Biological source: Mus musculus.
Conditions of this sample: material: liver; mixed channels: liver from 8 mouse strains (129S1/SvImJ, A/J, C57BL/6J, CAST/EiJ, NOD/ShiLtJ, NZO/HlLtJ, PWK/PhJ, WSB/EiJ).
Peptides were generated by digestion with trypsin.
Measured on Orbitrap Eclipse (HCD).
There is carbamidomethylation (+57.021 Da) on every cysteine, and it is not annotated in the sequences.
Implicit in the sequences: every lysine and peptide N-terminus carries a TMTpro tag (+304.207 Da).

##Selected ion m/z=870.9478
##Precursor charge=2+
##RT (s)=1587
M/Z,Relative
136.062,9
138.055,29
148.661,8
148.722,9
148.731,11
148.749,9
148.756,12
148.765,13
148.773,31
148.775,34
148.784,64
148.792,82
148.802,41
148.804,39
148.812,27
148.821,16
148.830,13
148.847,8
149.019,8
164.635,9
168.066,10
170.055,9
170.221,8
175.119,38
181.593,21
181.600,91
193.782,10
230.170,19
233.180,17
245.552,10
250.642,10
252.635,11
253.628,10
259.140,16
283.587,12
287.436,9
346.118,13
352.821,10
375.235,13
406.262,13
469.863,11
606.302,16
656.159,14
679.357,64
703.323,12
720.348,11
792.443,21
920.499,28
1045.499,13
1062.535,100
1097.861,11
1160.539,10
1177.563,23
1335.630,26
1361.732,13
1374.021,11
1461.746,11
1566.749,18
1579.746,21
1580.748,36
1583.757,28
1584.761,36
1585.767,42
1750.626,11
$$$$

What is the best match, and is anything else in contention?
TSADLQTNACVTR
P(correct): 99%

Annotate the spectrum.
175.119 [y1], 259.140 [y2-NH3], 346.118 [int NAC], 375.235 [y3], 406.262 [b1], 606.302 [y5], 679.357 [b4], 703.323 [y6-NH3], 720.348 [y6], 792.443 [b5], 920.499 [b6], 1062.535 [y9], 1160.539 [y10-NH3], 1177.563 [y10], 1335.630 [y12]

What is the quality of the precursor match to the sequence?
The error is +0.8 ppm relative to the theoretical m/z of 870.9471.

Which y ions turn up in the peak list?
y1, y3, y5, y6, y9, y10 and y12.

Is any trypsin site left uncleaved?
No missed cleavages.

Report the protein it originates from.
Arsenite methyltransferase (As3mt, Q91WU5), residues 24 to 36.